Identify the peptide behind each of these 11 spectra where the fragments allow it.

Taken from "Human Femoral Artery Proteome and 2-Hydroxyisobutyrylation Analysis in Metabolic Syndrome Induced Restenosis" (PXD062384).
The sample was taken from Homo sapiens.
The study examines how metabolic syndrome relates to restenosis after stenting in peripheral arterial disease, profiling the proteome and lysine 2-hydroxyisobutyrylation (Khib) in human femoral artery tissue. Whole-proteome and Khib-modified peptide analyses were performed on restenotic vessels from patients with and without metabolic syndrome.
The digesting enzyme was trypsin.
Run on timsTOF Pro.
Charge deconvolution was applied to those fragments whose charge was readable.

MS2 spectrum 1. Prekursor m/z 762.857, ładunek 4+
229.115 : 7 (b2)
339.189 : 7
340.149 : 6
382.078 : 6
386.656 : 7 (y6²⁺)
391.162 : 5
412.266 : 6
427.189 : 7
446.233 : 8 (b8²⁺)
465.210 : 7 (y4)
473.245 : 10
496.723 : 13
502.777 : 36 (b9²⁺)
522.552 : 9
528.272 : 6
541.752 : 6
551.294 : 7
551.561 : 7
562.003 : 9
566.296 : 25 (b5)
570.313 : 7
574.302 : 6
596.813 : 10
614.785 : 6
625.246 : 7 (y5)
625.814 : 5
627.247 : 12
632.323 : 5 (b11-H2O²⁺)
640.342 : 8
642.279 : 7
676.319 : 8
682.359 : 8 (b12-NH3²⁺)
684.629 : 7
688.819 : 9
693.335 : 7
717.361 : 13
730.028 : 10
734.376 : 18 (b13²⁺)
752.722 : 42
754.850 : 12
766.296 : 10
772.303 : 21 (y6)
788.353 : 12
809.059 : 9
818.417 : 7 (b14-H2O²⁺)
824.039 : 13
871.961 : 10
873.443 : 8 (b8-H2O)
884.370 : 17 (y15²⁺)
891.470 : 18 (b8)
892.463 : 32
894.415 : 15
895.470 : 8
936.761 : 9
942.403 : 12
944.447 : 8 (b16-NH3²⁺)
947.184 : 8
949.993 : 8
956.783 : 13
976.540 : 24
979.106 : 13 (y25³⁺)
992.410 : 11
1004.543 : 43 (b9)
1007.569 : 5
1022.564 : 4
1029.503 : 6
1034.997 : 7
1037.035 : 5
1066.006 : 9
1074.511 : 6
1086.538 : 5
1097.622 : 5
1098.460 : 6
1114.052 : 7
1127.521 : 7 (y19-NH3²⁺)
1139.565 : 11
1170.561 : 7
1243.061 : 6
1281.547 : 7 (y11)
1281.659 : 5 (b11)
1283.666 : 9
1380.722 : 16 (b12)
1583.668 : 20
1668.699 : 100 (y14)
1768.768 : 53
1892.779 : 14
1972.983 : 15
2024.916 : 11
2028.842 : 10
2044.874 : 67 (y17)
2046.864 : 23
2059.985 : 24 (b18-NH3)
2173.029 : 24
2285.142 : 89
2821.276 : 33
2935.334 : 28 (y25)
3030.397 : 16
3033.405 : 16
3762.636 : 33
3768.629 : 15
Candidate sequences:
#1 LDSLHPDLIYNVSWNHN[+0.9840]GSLFC[+57.0215]SAC[+57.0215]K (likely)

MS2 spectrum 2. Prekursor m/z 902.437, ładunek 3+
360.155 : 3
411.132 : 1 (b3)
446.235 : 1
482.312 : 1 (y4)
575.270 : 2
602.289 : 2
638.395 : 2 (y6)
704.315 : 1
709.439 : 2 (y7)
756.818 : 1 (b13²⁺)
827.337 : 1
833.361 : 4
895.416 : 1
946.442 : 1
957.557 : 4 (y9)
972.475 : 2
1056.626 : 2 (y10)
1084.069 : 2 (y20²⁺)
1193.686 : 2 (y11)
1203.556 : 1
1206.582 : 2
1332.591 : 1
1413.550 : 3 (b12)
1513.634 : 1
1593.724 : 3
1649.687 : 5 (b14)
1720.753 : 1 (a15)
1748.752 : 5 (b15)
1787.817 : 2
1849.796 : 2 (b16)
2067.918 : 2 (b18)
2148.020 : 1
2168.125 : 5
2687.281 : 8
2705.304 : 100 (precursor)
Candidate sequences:
#1 C[+57.0215]SYQPTMEGVHTVHVTFAGVPIPR plus a sodium ion in place of a proton (+21.982 Da), site not determined (toss-up)

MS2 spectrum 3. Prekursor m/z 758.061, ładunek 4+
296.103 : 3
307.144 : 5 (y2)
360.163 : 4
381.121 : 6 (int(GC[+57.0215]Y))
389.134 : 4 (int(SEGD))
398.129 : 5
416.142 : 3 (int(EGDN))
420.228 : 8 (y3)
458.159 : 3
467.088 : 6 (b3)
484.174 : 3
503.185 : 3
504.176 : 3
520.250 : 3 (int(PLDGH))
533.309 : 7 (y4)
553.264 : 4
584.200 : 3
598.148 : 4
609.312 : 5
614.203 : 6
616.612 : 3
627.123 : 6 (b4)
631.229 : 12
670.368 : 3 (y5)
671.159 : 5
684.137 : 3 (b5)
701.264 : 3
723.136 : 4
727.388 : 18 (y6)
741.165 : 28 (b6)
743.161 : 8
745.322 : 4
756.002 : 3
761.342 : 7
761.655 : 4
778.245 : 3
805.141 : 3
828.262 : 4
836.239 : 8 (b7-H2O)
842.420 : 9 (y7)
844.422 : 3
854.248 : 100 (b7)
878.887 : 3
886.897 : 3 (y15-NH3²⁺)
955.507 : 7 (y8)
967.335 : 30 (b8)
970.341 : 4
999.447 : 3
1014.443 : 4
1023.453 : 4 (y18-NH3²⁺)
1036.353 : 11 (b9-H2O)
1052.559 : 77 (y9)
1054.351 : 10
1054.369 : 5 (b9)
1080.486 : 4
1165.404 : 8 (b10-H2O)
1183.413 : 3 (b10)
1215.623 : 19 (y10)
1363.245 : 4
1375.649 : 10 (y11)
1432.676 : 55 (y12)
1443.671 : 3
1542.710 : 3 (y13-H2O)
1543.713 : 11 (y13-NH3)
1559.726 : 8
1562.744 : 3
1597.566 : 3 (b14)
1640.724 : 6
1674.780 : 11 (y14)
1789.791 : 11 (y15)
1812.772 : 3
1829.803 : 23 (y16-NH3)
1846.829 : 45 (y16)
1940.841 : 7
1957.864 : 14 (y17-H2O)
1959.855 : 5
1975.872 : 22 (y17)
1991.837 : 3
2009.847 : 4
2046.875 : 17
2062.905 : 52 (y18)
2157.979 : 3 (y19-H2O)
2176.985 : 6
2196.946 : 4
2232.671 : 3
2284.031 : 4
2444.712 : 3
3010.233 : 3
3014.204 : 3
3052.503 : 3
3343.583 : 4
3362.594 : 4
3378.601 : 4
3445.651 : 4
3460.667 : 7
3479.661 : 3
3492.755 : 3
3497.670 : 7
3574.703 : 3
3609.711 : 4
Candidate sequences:
#1 C[+119.0041]EDC[+57.0215]GGLLSEGDNQGC[+57.0215]YPLDGHILC[+57.0215]K (very likely)
Modified residues: cysteinylation on C1, carbamidomethylation on C4, carbamidomethylation on C16 and carbamidomethylation on C25; Chemical formula: C121H189N35O46S5; Cleavages seen: 21 of 25; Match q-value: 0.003

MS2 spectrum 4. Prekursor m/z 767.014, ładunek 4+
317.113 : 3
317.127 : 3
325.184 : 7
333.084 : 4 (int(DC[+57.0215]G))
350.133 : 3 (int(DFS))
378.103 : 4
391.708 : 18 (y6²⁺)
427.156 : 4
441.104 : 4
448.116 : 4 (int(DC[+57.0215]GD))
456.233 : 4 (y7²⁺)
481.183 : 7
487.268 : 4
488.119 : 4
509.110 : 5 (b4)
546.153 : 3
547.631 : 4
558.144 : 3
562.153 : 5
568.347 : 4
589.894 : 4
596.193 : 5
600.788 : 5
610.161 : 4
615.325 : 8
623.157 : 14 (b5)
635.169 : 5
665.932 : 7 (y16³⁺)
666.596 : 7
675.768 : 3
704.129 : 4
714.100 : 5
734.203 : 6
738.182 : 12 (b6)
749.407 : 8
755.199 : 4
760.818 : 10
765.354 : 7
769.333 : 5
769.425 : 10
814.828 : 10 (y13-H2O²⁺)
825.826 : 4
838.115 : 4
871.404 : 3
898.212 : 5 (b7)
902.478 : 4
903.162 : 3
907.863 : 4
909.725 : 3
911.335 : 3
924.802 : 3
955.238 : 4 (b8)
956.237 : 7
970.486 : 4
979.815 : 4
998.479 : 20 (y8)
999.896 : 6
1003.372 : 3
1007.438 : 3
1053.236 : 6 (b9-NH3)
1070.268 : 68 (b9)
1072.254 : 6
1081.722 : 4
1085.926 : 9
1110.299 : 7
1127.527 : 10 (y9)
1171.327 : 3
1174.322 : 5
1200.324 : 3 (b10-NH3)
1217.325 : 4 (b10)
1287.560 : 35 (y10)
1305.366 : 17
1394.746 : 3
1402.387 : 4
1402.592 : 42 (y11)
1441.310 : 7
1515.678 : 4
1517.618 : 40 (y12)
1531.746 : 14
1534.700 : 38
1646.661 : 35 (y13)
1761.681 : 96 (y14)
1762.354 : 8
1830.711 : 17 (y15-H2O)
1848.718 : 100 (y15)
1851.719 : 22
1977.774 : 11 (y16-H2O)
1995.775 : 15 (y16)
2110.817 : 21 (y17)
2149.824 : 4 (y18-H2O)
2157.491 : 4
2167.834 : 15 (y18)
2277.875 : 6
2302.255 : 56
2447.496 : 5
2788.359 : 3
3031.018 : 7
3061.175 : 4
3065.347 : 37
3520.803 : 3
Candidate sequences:
#1 C[+119.0041]NGDNDC[+57.0215]GDFSDEDDC[+57.0215]ESEPRPPC[+57.0215]R (very likely)
Modified residues: cysteinylation on C1, carbamidomethylation on C7, carbamidomethylation on C16 and carbamidomethylation on C24; Chemical formula: C114H169N37O53S5; Cleavages seen: 16 of 24; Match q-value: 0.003

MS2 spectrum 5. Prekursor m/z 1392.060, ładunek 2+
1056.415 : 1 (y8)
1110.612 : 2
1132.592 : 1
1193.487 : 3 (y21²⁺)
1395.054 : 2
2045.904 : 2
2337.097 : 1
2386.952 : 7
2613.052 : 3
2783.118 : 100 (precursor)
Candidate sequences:
#1 GNPEPPVSGEMDDN[+0.9840]SLSPEAC[+57.0215]YEC[+57.0215]K (toss-up)
#2 GN[+0.9840]PEPPVSGEMDDNSLSPEAC[+57.0215]YEC[+57.0215]K (long shot)

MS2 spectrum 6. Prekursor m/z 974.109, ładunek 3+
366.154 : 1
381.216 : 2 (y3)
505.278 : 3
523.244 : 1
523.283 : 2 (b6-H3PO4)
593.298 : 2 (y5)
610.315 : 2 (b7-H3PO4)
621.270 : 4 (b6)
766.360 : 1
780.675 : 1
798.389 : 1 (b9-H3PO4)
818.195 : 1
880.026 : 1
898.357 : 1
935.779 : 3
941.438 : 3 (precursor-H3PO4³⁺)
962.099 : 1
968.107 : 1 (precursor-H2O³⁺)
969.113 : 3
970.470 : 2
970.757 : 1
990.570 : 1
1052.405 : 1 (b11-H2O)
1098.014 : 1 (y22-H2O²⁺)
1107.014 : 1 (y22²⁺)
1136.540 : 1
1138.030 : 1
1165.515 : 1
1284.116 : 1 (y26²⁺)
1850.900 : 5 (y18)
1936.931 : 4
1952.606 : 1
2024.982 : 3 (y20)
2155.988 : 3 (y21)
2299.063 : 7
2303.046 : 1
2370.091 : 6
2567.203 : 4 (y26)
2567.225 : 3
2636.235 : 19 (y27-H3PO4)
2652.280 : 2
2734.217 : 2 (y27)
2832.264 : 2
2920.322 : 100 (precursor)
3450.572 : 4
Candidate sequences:
#1 VSS[+79.9663]PVASGMSSPSGGSTVSFSHTLPDFSK (likely)
#2 VS[+79.9663]SPVASGMSSPSGGSTVSFSHTLPDFSK (long shot)

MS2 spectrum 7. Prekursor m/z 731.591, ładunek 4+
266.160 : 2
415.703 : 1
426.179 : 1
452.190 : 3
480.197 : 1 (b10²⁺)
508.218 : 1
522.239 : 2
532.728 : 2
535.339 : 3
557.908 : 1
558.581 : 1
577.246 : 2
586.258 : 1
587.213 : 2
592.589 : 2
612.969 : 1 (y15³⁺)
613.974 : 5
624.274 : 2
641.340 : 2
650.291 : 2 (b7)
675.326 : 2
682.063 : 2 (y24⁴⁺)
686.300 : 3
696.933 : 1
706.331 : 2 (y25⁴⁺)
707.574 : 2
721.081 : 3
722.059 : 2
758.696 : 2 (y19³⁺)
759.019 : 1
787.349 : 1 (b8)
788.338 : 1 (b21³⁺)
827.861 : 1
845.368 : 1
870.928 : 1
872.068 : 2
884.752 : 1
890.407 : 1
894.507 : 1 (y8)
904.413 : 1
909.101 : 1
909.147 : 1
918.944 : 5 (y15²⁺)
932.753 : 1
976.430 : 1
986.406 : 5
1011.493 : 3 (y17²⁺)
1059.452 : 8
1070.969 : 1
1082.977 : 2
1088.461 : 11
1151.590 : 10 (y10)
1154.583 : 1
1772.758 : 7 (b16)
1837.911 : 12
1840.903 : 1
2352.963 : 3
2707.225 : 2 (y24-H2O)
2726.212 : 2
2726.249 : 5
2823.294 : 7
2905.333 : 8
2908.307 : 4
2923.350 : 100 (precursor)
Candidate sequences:
#1 TPGGHAEHDGQPYC[+57.0215]HKPC[+57.0215]YGILFGPK (very likely)
Modified residues: carbamidomethylation on C14 and carbamidomethylation on C18; Chemical formula: C130H187N37O37S2; Cleavages seen: 10 of 25; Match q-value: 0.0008; Specificity: one end was not made by the enzyme

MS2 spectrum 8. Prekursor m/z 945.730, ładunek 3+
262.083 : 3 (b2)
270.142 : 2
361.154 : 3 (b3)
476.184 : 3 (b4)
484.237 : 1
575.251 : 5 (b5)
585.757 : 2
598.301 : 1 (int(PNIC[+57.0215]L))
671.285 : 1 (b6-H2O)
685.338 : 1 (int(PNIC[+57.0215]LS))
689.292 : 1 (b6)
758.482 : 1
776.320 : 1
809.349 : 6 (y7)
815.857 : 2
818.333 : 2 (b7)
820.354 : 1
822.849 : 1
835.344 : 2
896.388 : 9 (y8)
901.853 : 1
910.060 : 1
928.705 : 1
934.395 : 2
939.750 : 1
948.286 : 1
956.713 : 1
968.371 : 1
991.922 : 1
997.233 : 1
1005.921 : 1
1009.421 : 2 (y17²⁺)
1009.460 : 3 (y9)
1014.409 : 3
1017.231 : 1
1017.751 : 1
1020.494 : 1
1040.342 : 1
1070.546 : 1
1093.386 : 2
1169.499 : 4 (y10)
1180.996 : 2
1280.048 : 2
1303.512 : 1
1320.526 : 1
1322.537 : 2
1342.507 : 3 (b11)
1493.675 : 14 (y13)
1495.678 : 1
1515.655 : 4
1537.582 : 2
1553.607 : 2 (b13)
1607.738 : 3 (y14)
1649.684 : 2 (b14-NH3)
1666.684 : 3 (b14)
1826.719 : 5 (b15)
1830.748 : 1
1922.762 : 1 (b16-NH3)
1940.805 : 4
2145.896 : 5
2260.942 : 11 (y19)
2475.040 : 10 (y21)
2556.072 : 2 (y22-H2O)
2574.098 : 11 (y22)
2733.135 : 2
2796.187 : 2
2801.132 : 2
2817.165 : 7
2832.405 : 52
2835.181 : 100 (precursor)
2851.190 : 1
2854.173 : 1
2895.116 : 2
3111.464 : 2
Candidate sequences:
#1 TC[+57.0215]VDVNEC[+57.0215]DLNPNIC[+57.0215]LSGTC[+57.0215]ENTK with a sodium ion in place of a proton (+21.982 Da); the site is not settled (very likely)

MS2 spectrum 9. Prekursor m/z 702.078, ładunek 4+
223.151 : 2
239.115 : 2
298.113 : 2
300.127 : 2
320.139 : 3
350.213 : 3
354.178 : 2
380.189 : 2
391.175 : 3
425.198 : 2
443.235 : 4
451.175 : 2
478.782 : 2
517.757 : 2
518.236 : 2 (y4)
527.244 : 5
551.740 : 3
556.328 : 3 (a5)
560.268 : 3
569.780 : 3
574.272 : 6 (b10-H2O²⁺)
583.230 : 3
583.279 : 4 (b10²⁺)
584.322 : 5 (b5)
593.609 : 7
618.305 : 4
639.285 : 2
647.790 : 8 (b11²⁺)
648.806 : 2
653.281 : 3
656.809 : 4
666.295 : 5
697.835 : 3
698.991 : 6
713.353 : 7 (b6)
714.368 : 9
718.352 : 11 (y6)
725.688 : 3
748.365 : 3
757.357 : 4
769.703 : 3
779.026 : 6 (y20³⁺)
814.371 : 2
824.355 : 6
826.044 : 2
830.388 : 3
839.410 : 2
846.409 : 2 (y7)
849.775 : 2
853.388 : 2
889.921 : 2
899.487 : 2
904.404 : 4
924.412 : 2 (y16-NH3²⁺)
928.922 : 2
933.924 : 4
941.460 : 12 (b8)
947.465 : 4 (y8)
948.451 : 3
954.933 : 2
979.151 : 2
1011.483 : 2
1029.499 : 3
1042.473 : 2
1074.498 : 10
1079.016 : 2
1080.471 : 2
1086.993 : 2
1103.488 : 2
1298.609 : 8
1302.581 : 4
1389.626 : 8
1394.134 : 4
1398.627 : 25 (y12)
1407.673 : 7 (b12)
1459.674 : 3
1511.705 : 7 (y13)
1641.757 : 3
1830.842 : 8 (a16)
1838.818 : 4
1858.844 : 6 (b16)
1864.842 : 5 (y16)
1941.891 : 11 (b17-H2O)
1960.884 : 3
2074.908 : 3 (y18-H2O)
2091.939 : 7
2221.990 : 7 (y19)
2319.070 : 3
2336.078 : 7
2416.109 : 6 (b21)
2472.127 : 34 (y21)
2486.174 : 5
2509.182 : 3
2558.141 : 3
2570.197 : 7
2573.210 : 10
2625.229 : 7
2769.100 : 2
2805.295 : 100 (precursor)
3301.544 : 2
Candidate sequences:
#1 SFVHLEPMSHELPC[+57.0215]GHTQTVQAHY (near certain)
Modified residues: carbamidomethylation on C14; Chemical formula: C123H181N35O37S2; Cleavages seen: 13 of 23; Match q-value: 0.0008; Specificity: one end was not made by the enzyme

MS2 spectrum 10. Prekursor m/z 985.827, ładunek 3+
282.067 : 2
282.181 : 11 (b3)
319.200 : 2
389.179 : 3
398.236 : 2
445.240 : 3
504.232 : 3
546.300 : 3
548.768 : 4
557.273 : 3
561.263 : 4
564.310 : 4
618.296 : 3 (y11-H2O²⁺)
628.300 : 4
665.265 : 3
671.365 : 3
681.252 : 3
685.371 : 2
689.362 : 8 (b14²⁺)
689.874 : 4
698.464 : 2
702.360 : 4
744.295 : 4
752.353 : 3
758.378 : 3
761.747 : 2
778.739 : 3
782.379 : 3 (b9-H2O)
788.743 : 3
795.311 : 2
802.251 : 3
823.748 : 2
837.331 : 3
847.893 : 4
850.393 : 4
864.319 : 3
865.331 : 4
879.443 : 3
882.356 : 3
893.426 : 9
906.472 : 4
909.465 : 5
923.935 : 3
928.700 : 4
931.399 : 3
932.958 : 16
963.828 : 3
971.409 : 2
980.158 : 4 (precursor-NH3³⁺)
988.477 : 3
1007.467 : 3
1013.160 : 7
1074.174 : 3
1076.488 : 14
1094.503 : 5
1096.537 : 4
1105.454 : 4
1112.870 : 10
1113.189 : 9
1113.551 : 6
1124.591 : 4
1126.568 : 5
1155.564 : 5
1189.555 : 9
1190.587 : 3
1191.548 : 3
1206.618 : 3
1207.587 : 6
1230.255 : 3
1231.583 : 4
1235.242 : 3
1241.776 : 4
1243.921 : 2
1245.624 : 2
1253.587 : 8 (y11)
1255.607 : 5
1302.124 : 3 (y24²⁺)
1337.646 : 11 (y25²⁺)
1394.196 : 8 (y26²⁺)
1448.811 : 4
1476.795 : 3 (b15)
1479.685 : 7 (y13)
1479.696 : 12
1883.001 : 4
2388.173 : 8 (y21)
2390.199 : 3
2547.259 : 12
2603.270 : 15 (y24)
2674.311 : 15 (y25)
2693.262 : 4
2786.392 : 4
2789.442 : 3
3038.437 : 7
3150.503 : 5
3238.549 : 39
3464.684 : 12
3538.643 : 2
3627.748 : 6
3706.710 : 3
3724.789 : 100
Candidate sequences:
#1 [+26.0157]-AALAGGTTMIIDHVVPEPESSLTEAYEK (long shot)

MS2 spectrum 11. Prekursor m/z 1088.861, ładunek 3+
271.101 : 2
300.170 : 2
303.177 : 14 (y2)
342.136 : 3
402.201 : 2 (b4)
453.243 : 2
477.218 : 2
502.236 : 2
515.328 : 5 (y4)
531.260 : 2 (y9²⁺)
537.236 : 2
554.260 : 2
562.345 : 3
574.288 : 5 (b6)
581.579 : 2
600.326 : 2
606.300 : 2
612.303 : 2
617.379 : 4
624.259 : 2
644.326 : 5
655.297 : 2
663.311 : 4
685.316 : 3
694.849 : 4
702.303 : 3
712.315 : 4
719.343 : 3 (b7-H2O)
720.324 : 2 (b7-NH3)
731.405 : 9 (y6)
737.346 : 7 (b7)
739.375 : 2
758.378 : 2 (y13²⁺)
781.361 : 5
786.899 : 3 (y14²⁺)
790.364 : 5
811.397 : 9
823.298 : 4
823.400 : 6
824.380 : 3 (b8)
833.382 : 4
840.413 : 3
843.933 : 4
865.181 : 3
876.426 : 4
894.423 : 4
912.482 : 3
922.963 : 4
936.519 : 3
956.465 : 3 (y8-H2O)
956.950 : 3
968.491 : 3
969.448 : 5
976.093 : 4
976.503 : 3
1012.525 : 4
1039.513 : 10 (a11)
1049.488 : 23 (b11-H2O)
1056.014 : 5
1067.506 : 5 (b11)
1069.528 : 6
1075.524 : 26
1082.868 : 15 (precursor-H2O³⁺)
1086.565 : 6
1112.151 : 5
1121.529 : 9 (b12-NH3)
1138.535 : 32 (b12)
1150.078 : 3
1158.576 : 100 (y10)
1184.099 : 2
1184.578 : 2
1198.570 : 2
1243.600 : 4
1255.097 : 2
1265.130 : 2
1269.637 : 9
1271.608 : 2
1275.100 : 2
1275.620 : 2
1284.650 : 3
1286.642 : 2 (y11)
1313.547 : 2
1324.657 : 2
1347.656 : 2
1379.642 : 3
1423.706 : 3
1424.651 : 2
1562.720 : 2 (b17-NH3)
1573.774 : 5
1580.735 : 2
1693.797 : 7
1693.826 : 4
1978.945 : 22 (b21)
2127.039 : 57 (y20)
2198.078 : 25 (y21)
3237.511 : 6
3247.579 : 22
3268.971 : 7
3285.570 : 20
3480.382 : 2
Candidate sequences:
#1 ISNSATYSGSVAPAN[+0.9840]SALGQTQPSDQDTLVQR (toss-up)
#2 ISNSATYSGSVAPANSALGQ[+0.9840]TQPSDQDTLVQR (long shot)